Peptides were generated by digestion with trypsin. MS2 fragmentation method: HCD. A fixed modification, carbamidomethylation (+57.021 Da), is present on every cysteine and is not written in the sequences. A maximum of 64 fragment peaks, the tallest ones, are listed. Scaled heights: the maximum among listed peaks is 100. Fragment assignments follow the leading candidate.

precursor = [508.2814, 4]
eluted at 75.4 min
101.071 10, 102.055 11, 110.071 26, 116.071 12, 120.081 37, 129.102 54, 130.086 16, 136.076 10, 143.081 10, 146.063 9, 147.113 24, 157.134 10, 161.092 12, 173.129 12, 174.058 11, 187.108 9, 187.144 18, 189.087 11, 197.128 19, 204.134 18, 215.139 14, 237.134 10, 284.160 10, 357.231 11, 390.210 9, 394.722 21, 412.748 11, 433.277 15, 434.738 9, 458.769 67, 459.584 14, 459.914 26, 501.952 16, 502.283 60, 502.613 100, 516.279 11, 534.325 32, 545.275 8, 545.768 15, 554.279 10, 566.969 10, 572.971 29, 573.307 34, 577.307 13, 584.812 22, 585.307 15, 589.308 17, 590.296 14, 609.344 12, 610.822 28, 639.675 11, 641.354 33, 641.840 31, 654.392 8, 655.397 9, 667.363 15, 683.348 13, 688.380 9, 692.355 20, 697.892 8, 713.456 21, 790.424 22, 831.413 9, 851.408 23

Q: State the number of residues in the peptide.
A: Residue count: 18.

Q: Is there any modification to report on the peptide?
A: Modifications to report: none.

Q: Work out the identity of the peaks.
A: [(129.102, "y1-H2O"), (120.081, "imm. F"), (573.307, "y15^3 M+1"), (534.325, "y5"), (572.971, "y15^3"), (110.071, "imm. H"), (147.113, "y1"), (790.424, "y14^2"), (692.355, "b12^2"), (197.128, "b2-H2O"), (204.134, "y2"), (187.144, "a2"), (130.086, "y1-NH3"), (433.277, "y4"), (215.139, "b2"), (577.307, "b10^2"), (683.348, "b12-H2O^2"), (102.055, "imm. E"), (639.675, "y17^3"), (566.969, "b15^3"), (187.108, "y2-NH3")]

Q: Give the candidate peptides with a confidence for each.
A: ITVHFINRDGETLTTKGK, probability 0.99

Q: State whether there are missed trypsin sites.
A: 2 missed, following R8 and K16.

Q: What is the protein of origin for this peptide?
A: Adrenodoxin, mitochondrial (FDX1, P10109), residues 67 to 84.